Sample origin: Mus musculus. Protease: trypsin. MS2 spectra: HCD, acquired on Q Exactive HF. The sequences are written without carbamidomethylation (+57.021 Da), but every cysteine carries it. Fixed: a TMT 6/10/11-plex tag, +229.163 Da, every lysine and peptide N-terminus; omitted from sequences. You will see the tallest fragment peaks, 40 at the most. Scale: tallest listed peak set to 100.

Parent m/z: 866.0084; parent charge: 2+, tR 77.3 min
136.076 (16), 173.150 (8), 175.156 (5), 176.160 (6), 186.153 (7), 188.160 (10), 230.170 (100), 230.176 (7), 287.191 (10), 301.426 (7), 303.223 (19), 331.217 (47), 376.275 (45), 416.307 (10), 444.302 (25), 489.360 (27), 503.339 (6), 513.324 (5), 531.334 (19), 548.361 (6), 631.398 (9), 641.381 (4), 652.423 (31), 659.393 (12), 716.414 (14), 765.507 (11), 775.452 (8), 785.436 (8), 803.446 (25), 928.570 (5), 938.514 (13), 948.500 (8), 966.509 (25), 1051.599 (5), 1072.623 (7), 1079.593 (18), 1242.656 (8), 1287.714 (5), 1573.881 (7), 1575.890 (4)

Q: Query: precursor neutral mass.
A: 1730.002 Da; that is (m/z − 1.00728) times 2.

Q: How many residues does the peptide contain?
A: It contains 11 residues.

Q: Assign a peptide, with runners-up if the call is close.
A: TLSQGSYLYLK (99%)

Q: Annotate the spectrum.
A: Y immonium at 136.076, cleaved tag at 230.170, a1+ at 303.223, b1+ at 331.217, y1+ at 376.275, a2+ at 416.307, b2+ at 444.302, y2+ at 489.360, a3+ at 503.339, b3-H2O+ at 513.324, b3+ at 531.334, a4+ at 631.398, b4-H2O+ at 641.381, y3+ at 652.423, b4+ at 659.393, b5+ at 716.414, y4+ at 765.507, a6+ at 775.452, b6-H2O+ at 785.436, b6+ at 803.446, y5+ at 928.570, a7+ at 938.514, b7-H2O+ at 948.500, b7+ at 966.509, a8+ at 1051.599, y7+ at 1072.623, b8+ at 1079.593, b9+ at 1242.656, y9+ at 1287.714